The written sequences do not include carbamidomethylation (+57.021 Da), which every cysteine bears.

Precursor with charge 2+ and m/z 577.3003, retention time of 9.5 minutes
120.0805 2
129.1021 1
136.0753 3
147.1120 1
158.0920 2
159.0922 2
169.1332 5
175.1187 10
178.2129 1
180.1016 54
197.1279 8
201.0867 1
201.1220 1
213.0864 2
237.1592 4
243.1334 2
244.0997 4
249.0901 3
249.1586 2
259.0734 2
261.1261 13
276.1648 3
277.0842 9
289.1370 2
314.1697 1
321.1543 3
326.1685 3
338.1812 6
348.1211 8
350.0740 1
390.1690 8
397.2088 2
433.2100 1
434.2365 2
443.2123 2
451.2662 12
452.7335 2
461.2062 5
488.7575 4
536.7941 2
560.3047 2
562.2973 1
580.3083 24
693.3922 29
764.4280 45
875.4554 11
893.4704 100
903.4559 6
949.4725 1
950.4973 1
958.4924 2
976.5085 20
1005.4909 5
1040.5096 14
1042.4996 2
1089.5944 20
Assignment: IM[Oxidation]EAIELYR (99%)
PTMs: oxidation on M2; Calculated monoisotopic mass: 1152.5849 Da; Error: +1.0 ppm; Intensity explained: 73%; Neutral mass: 1152.586 Da
Peak assignments:
* 893.4704 = y7+
* 764.4280 = y6+
* 693.3922 = y5+
* 580.3083 = y4+
* 976.5085 = y8-CH4SO+
* 1040.5096 = y8+
* 261.1261 = b2+
* 451.2662 = y3+
* 875.4554 = y7-H2O+
* 175.1187 = y1+
* 277.0842 = internal M[Oxidation]E
* 197.1279 = b2-CH4SO+
* 390.1690 = b3+
* 348.1211 = internal M[Oxidation]EA
* 338.1812 = y2+
* 461.2062 = b4+
* 326.1685 = b3-CH4SO+
* 136.0753 = imm. Y
* 321.1543 = y2-NH3+
* 249.0901 = internal M[Oxidation]E-CO
* 259.0734 = internal M[Oxidation]E-H2O
* 397.2088 = b4-CH4SO+
* 443.2123 = internal EAIE
* 158.0920 = y1-NH3+
* 243.1334 = internal IE
* 434.2365 = y3-NH3+
* 314.1697 = internal EAI
* 433.2100 = a4+
* 201.0867 = internal EA
* 562.2973 = y4-H2O+

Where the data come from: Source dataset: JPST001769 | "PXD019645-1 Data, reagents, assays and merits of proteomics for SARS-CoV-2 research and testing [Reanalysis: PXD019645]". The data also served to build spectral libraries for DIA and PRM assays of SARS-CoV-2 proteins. Peptides were produced with trypsin as the protease. Spectra were acquired on Orbitrap Fusion Lumos.